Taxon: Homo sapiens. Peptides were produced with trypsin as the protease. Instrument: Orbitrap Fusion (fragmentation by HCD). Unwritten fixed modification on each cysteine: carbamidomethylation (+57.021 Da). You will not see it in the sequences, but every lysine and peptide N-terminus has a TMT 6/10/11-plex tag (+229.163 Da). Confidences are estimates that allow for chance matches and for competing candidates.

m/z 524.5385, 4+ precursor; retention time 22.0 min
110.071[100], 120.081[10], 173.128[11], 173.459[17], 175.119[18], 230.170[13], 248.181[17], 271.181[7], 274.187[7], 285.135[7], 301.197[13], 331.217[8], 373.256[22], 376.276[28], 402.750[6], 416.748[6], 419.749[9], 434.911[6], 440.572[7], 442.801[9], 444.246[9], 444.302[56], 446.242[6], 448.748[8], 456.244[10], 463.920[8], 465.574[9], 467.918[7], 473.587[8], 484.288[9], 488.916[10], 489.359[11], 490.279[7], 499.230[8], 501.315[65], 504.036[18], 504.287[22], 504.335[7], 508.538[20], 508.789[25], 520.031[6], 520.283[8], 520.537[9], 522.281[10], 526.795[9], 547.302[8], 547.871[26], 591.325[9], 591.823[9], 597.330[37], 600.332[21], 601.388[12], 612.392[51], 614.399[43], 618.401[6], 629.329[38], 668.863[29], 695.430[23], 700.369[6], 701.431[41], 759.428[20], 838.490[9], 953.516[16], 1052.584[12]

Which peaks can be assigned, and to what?
175.119 (y1), 274.187 (y2), 373.256 (y3), 501.315 (y4), 614.399 (y5), 701.431 (y6), 838.490 (y7), 419.749 (y7(2+)), 953.516 (y8), 1052.584 (y9), 526.795 (y9(2+)), 600.332 (y10(2+)), 668.863 (y11(2+)), 446.242 (y11(3+)), 331.217 (b1), 444.302 (b2), 612.392 (b4), 759.428 (b5), 448.748 (b6(2+)), 522.281 (b7(2+)), 629.329 (b9(2+)), 465.574 (b10(3+)), 484.288 (y4-17), 591.325 (y10-18(2+)), 591.823 (y10-17(2+)), 695.430 (b5-64), 508.538 (p-64(4+)), 520.031 (p-18(4+)), 520.283 (p-17(4+)), 285.135 (HF internal), 499.230 (HFVD internal), 110.071 (imm. H), 120.081 (imm. F), 230.170 (tag ion), 508.789 (p-64(4+) M+1), 520.537 (p-17(4+) M+1)

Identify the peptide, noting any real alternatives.
TLPAM(+15.99)HFVDHSLQVVR
ID confidence: 0.99
Alternatives: none

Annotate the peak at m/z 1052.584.
That's y9 at m/z 1052.584, in other words the last 9 residues (VDHSLQVVR), charge 1+.